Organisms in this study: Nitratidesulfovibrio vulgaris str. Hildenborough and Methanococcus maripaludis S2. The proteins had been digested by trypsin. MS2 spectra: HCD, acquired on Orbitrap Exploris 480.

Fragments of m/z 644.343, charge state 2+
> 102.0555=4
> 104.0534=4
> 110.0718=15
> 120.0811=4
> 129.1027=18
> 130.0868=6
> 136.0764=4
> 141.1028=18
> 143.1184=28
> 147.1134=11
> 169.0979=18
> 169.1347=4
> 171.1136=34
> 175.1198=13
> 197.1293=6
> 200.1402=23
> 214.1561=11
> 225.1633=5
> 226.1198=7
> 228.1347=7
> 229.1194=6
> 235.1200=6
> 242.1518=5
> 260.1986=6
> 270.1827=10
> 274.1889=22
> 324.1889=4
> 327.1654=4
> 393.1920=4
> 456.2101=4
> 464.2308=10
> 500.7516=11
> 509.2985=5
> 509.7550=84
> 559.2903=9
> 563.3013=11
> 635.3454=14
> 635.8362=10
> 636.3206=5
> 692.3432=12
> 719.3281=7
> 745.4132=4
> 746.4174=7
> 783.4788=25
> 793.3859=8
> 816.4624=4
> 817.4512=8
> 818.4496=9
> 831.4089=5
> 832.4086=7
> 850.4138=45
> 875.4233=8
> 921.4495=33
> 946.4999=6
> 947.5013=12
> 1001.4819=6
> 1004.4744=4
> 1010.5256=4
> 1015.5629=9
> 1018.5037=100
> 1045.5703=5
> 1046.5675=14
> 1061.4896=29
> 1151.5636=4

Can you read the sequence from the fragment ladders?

Given a precursor m/z of 644.343 and a charge of 2+, the neutral mass equals 1286.671 Da.

Stepping through the y ions from the C-terminus, beginning from water plus a proton (19.018):
y1 175.1198: +156.1020 = R
y3 393.1920: +218.0722 = a gap that fits A + M(+15.99), or M + S (order open)
y4 464.2308: +71.0388 = A
y5 563.3013: +99.0705 = V
y6 692.3432: +129.0419 = E
y7 793.3859: +101.0427 = T
y8 850.4138: +57.0279 = G
y9 921.4495: +71.0357 = A
y10 1018.5037: +97.0542 = P
From the last y ion to the whole peptide (MH+): 269.18 = a gap that fits L/I + R (order open)

Start at 1.007 (a proton) and follow the b series from the N-terminus:
b2 171.1136: +170.1063 = a gap that fits A + V, or G + L/I (order open)
b3 270.1827: +99.0691 = V

These singly charged ions give only part of the sequence: <170.1063>VPAGTEVA<218.0722>R.

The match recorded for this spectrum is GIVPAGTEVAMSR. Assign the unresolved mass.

GI weighs 170.106, for the gap of 170.1063.
MS weighs 218.073, for the gap of 218.0722.
Total: 1286.665 Da calculated, 1286.671 Da from the precursor.

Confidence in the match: 99%
Annotation: y1 = 175.1198; y3 = 393.1920; y4 = 464.2308; y5 = 563.3013; y6 = 692.3432; y7 = 793.3859; y8 = 850.4138; y9 = 921.4495; y10 = 1018.5037; y10++ = 509.7550; y11++ = 559.2903; b2 = 171.1136; b3 = 270.1827; y8-H2O = 832.4086; y10-NH3 = 1001.4819; y10-H2O++ = 500.7516; a2 = 143.1184; p-NH3++ = 635.8362; internal PA-CO = 141.1028; internal PA = 169.0979; internal VP-CO = 169.1347; internal VP = 197.1293; internal PAG = 226.1198; internal EV = 229.1194; internal PAGT = 327.1654; internal PAGTE = 456.2101; imm E = 102.0555; imm M = 104.0534